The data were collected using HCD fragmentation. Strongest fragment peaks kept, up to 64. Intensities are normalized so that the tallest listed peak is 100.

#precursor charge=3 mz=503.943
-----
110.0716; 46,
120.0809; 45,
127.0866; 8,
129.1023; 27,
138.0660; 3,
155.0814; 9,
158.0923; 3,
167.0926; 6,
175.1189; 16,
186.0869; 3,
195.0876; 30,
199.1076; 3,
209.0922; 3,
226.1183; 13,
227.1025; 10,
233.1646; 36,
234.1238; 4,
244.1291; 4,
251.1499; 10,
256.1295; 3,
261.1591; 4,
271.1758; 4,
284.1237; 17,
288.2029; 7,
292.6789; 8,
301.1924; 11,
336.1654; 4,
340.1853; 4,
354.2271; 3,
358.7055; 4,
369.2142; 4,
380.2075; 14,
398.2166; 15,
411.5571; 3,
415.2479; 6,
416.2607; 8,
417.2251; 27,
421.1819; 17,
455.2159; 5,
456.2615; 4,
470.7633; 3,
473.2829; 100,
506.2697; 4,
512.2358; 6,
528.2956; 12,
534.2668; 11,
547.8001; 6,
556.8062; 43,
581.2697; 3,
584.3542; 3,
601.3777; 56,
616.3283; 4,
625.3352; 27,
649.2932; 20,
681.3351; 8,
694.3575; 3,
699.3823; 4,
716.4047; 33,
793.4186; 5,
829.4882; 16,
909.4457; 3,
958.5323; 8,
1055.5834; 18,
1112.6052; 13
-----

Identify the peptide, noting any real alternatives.
FLHGPELDKGQLR
Probability correct: 0.99

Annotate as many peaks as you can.
473.2829 (y4), 601.3777 (y5), 110.0716 (immonium H), 120.0809 (immonium F), 556.8062 (y10^2+), 233.1646 (a2), 716.4047 (y6), 195.0876 (internal-HG), 417.2251 (y11^3+), 625.3352 (y11^2+), 1055.5834 (y9), 421.1819 (internal-HGPE), 284.1237 (internal-GPE), 175.1189 (y1), 829.4882 (y7), 398.2166 (b3), 380.2075 (b3-H2O), 1112.6052 (y10), 528.2956 (y9^2+), 301.1924 (y5^2+), 227.1025 (internal-PE), 251.1499 (internal-LH), 155.0814 (internal-GP), 416.2607 (y3), 681.3351 (b6), 958.5323 (y8), 127.0866 (internal-GP-CO), 292.6789 (y5-NH3^2+), 288.2029 (y2), 415.2479 (y7^2+), 547.8001 (y10-H2O^2+), 167.0926 (internal-HG-CO), 455.2159 (internal-PELD), 340.1853 (internal-PEL), 616.3283 (y11-H2O^2+), 271.1758 (y2-NH3), 244.1291 (internal-DK), 358.7055 (y6^2+), 699.3823 (y6-NH3), 261.1591 (b2), 584.3542 (y5-NH3), 186.0869 (internal-GQ), 199.1076 (internal-PE-CO), 209.0922 (internal-PE-H2O), 470.7633 (y8-H2O^2+), 909.4457 (b8), 158.0923 (y1-NH3)